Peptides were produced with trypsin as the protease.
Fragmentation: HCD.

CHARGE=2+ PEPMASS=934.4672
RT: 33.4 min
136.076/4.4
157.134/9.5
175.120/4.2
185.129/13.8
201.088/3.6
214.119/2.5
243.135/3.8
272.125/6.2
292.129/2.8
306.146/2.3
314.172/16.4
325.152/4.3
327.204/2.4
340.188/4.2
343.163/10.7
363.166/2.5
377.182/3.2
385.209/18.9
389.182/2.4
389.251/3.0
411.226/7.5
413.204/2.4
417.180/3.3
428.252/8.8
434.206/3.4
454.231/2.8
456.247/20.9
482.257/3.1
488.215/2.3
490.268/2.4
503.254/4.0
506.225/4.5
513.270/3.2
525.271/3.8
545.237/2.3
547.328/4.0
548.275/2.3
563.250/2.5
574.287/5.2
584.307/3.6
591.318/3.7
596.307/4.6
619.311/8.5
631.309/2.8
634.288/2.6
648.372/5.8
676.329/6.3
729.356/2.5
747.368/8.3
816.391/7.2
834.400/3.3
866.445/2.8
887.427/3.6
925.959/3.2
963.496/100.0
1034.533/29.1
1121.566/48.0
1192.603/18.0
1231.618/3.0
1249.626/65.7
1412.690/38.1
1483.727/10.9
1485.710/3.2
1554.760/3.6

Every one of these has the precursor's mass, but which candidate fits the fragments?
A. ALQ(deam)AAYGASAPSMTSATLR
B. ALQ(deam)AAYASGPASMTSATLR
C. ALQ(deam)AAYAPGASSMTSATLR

The answer is A.

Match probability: 0.99
Matched peaks:
136.076 imm Y
157.134 a2
175.120 y1
185.129 b2
201.088 internal Q(deam)A
243.135 internal LQ(deam)
272.125 internal Q(deam)AA
292.129 internal AYG
306.146 internal AAY
314.172 b3
343.163 internal SAPS
363.166 internal AAYG
385.209 b4
389.251 y3
417.180 internal PSMT
428.252 a5
456.247 b5
591.318 a6
619.311 b6
648.372 y6
676.329 b7
729.356 b8-H2O
747.368 b8
816.391 b9-H2O
834.400 b9
866.445 y8
887.427 b10-H2O
925.959 p-NH3^2+
963.496 y9
1034.533 y10
1121.566 y11
1192.603 y12
1231.618 y13-H2O
1249.626 y13
1412.690 y14
1483.727 y15
1554.760 y16